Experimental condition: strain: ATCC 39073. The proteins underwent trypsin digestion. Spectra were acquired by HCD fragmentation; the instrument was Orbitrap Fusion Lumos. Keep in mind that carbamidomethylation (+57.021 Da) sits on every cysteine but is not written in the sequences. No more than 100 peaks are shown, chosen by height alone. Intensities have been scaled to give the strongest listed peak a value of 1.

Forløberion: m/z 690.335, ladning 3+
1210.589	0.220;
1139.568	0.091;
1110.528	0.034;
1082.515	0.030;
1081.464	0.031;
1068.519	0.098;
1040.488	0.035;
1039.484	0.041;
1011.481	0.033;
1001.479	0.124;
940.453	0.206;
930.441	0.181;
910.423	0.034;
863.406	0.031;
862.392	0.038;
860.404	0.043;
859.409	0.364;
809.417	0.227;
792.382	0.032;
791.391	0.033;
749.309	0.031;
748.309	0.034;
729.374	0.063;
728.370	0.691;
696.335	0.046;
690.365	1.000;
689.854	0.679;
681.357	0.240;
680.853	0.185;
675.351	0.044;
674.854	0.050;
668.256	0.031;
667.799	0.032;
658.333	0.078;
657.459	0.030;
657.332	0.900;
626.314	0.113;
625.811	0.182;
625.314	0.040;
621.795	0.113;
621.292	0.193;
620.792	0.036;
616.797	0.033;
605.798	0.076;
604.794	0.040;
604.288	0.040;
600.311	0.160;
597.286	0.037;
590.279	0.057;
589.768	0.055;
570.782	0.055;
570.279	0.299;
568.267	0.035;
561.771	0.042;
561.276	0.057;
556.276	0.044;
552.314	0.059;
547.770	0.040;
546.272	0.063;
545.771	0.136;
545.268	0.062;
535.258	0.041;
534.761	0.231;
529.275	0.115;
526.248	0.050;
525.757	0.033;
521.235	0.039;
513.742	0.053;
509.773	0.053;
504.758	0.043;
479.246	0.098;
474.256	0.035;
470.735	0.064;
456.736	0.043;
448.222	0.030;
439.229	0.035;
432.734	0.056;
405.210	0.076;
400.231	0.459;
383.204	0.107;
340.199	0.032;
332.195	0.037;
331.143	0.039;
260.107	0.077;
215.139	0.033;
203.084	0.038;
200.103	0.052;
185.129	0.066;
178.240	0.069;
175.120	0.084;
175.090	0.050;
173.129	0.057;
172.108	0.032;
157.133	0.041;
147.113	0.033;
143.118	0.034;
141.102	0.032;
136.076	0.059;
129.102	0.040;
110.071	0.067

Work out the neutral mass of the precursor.
Neutral mass: 2067.983 Da; formula: (m/z − 1.00728) × 3.

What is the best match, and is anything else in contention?
* LTSHLEQMQAAMAGAEPAGR (confidence 99%)

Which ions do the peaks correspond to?
110.071 immonium H
172.108 internal QA-CO
175.090 internal AM-CO
175.120 y(1)+
200.103 internal QA
203.084 internal AM
215.139 b(2)+
260.107 internal QM
331.143 internal MQA
383.204 y(4)-NH3+
400.231 y(4)+
405.210 b(7)++
439.229 b(4)+
470.735 b(8)++
525.757 b(9)-H2O++
526.248 b(9)-NH3++
529.275 y(5)+
534.761 b(9)++
535.258 b(9)++ isotope
552.314 b(5)+
556.276 y(12)-H2O++
561.276 b(10)-H2O++
561.771 b(10)-NH3++
570.279 b(10)++
570.782 b(10)++ isotope
597.286 b(11)-NH3++
600.311 y(6)+
605.798 b(11)++
657.332 y(7)+
658.333 y(7)+ isotope
681.357 b(6)+
728.370 y(8)+
729.374 y(8)+ isotope
792.382 b(7)-NH3+
809.417 b(7)+
859.409 y(9)+
910.423 b(18)-H2O++
930.441 y(10)+
940.453 b(8)+
1001.479 y(11)+
1068.519 b(9)+
1210.589 b(11)+